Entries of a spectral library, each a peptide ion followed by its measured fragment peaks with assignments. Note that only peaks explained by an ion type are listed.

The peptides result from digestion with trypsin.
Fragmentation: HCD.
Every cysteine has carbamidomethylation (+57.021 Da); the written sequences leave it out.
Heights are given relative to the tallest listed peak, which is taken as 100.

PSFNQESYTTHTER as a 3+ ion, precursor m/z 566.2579
1251.556 = 15.53 "y10"
1234.531 = 13.93 "y10-NH3"
1123.500 = 43.04 "y9"
1105.501 = 16.49 "y9-H2O"
994.459 = 95.56 "y8"
907.426 = 51.66 "y7"
790.331 = 12.13 "b7"
744.364 = 100.00 "y6"
726.350 = 11.16 "y6-H2O"
703.303 = 13.55 "b6"
683.303 = 13.81 "y11^2"
643.316 = 83.79 "y5"
617.775 = 30.44 "y10-NH3^2"
574.264 = 17.77 "b5"
553.251 = 12.24 "y9-H2O^2"
542.270 = 77.83 "y4"
497.734 = 18.44 "y8^2"
446.205 = 22.64 "b4"
405.209 = 71.63 "y3"
372.686 = 13.34 "y6^2"
322.161 = 13.37 "y5^2"
314.147 = 14.83 "b3-H2O"
304.163 = 15.60 "y2"
271.638 = 28.27 "y4^2"
262.118 = 19.60 "internal-FN"
243.109 = 29.83 "internal-NQ"
239.114 = 14.16 "internal-TH"
235.108 = 18.26 "internal-SF"
217.098 = 11.49 "internal-SF-H2O"
207.113 = 48.44 "internal-SF-CO"
185.092 = 60.60 "b2"
175.119 = 49.39 "y1"
167.082 = 29.59 "b2-H2O"
157.097 = 67.82 "a2"
136.076 = 73.39 "imm Y"
120.081 = 64.94 "imm F"
How sure: firm